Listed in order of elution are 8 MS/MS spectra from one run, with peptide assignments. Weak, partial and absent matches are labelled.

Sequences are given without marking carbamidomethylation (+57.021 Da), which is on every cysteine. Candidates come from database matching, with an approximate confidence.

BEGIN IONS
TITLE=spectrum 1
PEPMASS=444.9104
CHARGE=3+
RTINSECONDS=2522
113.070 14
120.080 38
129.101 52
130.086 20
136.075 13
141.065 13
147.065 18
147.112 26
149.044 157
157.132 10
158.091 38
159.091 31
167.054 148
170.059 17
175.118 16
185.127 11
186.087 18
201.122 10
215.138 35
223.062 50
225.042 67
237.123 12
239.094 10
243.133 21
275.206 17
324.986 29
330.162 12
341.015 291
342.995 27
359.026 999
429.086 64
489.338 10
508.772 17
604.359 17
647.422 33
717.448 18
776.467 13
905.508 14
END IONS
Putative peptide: NALEGMLDTLKK (confidence 90%)
Mods: none | Order taken from the database: N1-A2, L3-E4, G5-M6, T9-L10
Assignments: {"129.10": "y(1)-H2O", "130.09": "y(1)-NH3", "147.11": "y(1)", "158.09": "a(2)", "186.09": "b(2)", "275.21": "y(2)", "489.34": "y(4)", "508.77": "y(9)-H2O++", "604.36": "y(5)", "717.45": "y(6)", "905.51": "y(8)"}

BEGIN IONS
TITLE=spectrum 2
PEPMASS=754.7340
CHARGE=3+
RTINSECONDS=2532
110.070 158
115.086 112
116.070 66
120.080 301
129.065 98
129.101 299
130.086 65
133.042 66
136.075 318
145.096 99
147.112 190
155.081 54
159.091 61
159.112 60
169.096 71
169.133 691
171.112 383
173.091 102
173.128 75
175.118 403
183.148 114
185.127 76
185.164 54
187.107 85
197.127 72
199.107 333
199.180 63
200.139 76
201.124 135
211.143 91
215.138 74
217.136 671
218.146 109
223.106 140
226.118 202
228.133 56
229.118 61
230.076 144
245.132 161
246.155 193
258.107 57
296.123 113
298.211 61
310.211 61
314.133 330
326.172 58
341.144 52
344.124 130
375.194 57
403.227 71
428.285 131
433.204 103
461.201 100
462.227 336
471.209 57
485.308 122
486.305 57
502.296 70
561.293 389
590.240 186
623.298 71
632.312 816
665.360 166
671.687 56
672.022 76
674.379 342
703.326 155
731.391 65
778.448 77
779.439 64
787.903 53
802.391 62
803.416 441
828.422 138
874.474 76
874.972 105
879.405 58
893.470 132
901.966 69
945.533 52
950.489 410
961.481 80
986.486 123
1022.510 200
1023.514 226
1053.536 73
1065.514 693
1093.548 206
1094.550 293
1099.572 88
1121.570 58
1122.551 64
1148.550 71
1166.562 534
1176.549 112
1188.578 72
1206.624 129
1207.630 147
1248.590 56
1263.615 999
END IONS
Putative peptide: KKEVPMDPQLAEDIYVLDR with an M+3 precursor (confidence 90%)
Mods: none | Order taken from the database: E3-V4, P5-D7, P8-Q9, L17-D18
Assignments: {"129.10": "b(2)++", "136.08": "immonium Y", "175.12": "y(1)", "403.23": "y(3)", "485.31": "b(4)", "502.30": "y(4)", "665.36": "y(5)", "778.45": "y(6)", "828.42": "b(7)", "893.47": "y(7)", "1022.51": "y(8)", "1023.51": "y(8) 13C", "1053.54": "b(9)", "1093.55": "y(9)", "1094.55": "y(9) 13C", "1206.62": "y(10)", "1207.63": "y(10) 13C"}

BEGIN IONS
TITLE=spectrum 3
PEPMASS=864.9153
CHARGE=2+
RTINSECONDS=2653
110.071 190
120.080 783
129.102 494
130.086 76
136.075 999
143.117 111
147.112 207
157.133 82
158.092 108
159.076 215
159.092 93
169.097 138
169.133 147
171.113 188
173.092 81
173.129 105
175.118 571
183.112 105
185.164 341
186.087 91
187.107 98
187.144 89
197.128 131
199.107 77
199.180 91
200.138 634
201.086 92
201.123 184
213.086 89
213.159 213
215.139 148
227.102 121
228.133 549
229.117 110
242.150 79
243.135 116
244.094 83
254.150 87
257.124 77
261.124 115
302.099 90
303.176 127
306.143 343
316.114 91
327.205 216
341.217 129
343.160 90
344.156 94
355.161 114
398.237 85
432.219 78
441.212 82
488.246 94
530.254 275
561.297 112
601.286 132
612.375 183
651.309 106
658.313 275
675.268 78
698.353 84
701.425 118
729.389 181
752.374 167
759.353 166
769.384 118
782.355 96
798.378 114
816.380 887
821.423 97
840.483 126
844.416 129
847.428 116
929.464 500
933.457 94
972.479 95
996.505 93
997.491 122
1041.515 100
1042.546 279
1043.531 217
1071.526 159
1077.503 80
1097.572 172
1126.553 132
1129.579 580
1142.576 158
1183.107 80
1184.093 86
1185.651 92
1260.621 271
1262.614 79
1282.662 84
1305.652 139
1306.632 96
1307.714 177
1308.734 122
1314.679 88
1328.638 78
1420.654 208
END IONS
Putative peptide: not identified

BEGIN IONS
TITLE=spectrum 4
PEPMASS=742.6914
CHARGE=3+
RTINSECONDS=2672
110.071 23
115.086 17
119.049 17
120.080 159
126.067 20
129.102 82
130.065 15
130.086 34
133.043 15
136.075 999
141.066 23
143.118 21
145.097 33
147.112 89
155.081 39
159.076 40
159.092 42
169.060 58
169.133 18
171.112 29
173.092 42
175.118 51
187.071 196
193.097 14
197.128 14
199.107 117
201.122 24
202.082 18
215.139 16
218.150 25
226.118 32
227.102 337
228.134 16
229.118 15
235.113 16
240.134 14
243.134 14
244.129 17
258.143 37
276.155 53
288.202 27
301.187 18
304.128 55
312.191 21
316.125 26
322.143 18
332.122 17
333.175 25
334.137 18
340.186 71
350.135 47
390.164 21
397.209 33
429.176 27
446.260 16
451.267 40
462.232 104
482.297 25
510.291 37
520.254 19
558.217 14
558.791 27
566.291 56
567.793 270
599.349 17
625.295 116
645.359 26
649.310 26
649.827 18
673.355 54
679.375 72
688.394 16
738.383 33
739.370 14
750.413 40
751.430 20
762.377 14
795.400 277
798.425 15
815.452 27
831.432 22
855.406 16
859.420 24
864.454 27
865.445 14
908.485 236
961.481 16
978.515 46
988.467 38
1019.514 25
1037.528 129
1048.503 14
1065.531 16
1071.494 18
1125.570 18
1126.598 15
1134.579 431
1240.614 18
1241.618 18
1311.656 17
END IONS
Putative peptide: ADFTPHSVFSASNNAIDYLR with an M+1 precursor (confidence 99%)
Mods: none | Order taken from the database: A1-D2, T4-A11, S12-N13
Assignments: {"110.07": "immonium H", "120.08": "immonium F", "136.08": "immonium Y", "159.08": "a(2)", "169.06": "b(2)-H2O", "175.12": "y(1)", "187.07": "b(2)", "288.20": "y(2)", "316.13": "b(3)-H2O", "334.14": "b(3)", "451.27": "y(3)", "566.29": "y(4)", "679.38": "y(5)", "750.41": "y(6)", "864.45": "y(7)", "1048.50": "y(9)-NH3", "1065.53": "y(9)", "1071.49": "b(10)-H2O"}

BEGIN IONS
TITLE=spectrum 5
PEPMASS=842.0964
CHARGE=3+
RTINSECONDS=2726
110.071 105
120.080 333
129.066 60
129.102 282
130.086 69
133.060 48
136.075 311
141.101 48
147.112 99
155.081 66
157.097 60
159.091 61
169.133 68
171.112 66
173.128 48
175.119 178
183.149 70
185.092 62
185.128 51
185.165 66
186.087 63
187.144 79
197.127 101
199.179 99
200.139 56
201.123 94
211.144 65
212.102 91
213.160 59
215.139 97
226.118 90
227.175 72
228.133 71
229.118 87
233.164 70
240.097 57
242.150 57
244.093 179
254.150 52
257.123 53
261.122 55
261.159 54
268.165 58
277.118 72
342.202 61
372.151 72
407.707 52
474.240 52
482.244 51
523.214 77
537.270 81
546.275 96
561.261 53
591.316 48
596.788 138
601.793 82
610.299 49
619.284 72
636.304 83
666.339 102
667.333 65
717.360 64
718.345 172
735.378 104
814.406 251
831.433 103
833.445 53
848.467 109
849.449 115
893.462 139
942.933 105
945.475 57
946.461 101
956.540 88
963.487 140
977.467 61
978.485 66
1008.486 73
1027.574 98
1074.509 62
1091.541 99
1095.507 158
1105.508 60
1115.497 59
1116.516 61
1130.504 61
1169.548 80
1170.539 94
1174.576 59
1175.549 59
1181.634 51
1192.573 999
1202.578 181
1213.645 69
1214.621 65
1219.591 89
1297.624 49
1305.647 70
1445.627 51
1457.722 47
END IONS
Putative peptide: not identified

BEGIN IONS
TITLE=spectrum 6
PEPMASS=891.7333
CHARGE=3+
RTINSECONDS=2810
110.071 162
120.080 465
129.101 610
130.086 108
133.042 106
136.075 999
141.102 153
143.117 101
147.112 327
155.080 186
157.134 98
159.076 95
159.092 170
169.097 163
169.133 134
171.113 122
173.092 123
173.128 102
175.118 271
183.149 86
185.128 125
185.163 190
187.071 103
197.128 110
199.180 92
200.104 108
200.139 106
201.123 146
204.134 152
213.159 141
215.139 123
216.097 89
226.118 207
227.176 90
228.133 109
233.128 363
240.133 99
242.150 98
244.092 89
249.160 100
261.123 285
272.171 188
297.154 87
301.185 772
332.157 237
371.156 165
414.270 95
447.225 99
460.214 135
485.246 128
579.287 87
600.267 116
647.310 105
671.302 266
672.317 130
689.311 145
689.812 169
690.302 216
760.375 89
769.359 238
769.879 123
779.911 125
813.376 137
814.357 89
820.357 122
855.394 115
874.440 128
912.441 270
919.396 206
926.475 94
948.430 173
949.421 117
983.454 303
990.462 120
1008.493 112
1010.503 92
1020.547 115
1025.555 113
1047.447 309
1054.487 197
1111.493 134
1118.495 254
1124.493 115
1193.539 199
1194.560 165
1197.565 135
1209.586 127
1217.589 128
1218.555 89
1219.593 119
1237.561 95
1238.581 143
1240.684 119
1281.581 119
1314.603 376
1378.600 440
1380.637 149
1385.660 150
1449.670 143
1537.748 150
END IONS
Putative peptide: ATASESAAMQYIAPYAGATM(+15.99)GEYFR (confidence 99%)
Mods: oxidation on M20 | Order taken from the database: A1-T2, A3-A8, Q10-Y11, G17-A18, T19-M20, G21-E22, Y23-F24
Assignments: {"120.08": "immonium F", "136.08": "immonium Y", "155.08": "b(2)-H2O", "173.09": "b(2)", "175.12": "y(1)", "200.10": "internal-AGA", "226.12": "b(3)-H2O", "485.25": "y(3)", "600.27": "b(7)-H2O", "671.30": "y(5)", "689.31": "b(8)", "689.81": "y(12)++", "820.36": "b(9)", "919.40": "y(7)", "983.45": "y(9)-CH4SO", "1047.45": "y(9)", "1111.49": "b(11)", "1118.50": "y(10)", "1281.58": "y(11)", "1378.60": "y(12)", "1449.67": "y(13)"}

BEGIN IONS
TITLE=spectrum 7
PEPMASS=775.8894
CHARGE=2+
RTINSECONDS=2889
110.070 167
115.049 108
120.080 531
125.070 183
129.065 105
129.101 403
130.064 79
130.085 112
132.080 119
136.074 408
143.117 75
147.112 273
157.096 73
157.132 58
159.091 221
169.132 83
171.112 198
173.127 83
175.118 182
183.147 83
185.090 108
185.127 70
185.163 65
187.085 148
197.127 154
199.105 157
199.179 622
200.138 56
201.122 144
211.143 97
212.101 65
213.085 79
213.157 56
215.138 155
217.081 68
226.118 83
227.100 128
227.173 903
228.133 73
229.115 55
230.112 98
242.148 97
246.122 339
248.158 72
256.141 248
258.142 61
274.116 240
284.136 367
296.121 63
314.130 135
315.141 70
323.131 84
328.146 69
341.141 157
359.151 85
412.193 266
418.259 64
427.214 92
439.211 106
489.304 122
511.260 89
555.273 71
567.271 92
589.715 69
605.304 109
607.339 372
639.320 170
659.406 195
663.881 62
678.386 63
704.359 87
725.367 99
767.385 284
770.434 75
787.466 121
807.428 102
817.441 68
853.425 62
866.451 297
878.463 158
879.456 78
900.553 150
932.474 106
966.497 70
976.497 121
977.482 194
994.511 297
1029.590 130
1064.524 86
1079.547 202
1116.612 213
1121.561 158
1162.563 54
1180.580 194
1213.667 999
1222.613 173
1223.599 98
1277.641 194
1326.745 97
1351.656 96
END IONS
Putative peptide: TPETGWAEFIATAR with an M+1 precursor (confidence 85%)
Mods: none | Order taken from the database: T1-P2, G5-W6, F9-A13
Assignments: {"120.08": "immonium F", "159.09": "immonium W", "171.11": "a(2)", "175.12": "y(1)", "199.11": "b(2)", "328.15": "b(3)", "678.39": "y(6)", "807.43": "y(7)", "878.46": "y(8)", "1121.56": "y(10)", "1222.61": "y(11)", "1351.66": "y(12)"}

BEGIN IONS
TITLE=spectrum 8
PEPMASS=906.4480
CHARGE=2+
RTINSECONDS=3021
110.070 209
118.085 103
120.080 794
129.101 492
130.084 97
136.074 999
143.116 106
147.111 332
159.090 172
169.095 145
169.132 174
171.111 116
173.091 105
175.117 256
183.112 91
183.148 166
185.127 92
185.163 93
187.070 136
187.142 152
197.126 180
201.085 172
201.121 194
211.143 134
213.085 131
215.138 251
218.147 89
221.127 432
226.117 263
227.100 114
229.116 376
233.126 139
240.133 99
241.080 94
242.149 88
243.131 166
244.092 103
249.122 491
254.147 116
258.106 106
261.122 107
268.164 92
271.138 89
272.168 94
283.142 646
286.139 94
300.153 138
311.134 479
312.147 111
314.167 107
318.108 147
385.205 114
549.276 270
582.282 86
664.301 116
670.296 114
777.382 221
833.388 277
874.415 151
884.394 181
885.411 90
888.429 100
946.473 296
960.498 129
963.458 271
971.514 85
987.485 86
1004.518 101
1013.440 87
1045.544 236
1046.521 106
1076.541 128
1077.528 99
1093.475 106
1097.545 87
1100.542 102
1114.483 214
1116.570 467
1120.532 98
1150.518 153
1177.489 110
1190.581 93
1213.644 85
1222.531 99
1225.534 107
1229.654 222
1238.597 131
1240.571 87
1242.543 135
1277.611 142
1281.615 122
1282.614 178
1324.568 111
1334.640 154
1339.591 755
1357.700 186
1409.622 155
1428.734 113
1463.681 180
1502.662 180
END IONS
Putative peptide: TFVEGSNLWLDGVMSR with an M+1 precursor (confidence 99%)
Mods: none | Order taken from the database: T1-F2, G12-S15
Assignments: {"120.08": "immonium F", "159.09": "immonium W", "175.12": "y(1)", "221.13": "a(2)", "249.12": "b(2)", "286.14": "internal-VEG", "385.21": "internal-LDGV", "549.28": "y(5)", "664.30": "y(6)", "777.38": "y(7)", "963.46": "y(8)", "1076.54": "y(9)", "1190.58": "y(10)", "1277.61": "y(11)", "1334.64": "y(12)", "1463.68": "y(13)"}

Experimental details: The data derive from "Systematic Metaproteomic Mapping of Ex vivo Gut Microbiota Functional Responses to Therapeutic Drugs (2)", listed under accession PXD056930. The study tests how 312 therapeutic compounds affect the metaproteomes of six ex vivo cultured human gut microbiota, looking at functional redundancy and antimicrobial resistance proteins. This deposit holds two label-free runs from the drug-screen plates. Recorded for this sample: organism: human gut metagenome; material: feces (ex vivo cultured gut microbiota). Protease: trypsin. Instrument: Orbitrap Exploris 480, HCD.